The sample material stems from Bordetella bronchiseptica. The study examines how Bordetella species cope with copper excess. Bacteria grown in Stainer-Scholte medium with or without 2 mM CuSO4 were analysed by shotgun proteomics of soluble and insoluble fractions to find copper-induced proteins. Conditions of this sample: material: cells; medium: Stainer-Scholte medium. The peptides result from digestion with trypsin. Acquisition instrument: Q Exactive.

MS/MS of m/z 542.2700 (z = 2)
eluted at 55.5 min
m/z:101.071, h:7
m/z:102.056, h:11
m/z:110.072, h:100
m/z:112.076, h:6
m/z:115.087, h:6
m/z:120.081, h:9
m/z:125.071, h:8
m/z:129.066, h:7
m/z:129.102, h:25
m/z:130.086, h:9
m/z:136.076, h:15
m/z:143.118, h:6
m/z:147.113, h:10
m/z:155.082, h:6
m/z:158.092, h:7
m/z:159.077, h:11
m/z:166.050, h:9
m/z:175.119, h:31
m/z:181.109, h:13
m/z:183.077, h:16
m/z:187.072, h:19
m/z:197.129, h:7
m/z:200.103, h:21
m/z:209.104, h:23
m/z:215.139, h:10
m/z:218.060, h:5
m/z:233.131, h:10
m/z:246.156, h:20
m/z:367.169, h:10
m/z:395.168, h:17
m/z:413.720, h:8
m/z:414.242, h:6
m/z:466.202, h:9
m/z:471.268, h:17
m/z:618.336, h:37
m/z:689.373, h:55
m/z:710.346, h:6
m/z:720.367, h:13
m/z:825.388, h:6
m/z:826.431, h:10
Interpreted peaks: 110.072: Imm-H | 120.081: Imm-F | 155.082: int GP | 158.092: y1-NH3 | 159.077: a2 | 175.119: y1 | 181.109: int AH-CO | 187.072: b2 | 209.104: int AH | 246.156: y2 | 367.169: a4 | 395.168: b4 | 413.720: y8++ | 414.242: y4 | 466.202: b5 | 471.268: y5 | 618.336: y6 | 689.373: y7 | 826.431: y8
Possible peptides:
1. DAAHAFGPAAR 99%
Modifications: none; Formula: C47H70N16O14; Explained intensity: 66%; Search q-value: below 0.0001; Protein: Multifunctional fusion protein (murE, A0ABR4R9Y4); Position in protein: 882-892; Protein's organism: Bordetella bronchiseptica; Observed mass: 1082.525 Da; Residues the ladder does not order: D1-A2, P8-A9